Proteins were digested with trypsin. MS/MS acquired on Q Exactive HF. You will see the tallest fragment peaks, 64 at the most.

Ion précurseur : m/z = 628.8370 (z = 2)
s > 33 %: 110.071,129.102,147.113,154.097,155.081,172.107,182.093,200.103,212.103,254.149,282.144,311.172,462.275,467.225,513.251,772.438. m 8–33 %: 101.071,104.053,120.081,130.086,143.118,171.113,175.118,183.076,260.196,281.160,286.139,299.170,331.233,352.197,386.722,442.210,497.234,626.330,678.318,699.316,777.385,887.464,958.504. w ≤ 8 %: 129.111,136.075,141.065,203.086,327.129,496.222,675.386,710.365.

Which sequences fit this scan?
QAVADPNVMAIK [0.99]

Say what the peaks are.
a(1) 101.071
immonium M 104.053
y(1)-H2O 129.102
y(1)-NH3 130.086
internal-AV-CO 143.118
y(1) 147.113
internal-AV 171.113
a(2) 172.107
b(2)-H2O 182.093
b(2)-NH3 183.076
b(2) 200.103
internal-MA 203.086
internal-PN 212.103
y(2) 260.196
b(3)-H2O 281.160
b(3)-NH3 282.144
internal-VAD 286.139
b(3) 299.170
internal-PNV 311.172
internal-DPN 327.129
y(3) 331.233
b(4)-H2O 352.197
y(7)²⁺ 386.722
internal-PNVM 442.210
y(4) 462.275
b(5)-H2O 467.225
internal-PNVMA 513.251
internal-PNVMAI 626.330
y(6) 675.386
b(7)-H2O 678.318
y(7) 772.438
b(8)-H2O 777.385
y(8) 887.464
y(9) 958.504

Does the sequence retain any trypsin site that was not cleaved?
None were missed.

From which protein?
Polyphosphate kinase (ppk, A0A1I7NQ91, Hyphomicrobium facile), residues 371 to 382; the same sequence is also encoded elsewhere (other genes: 1).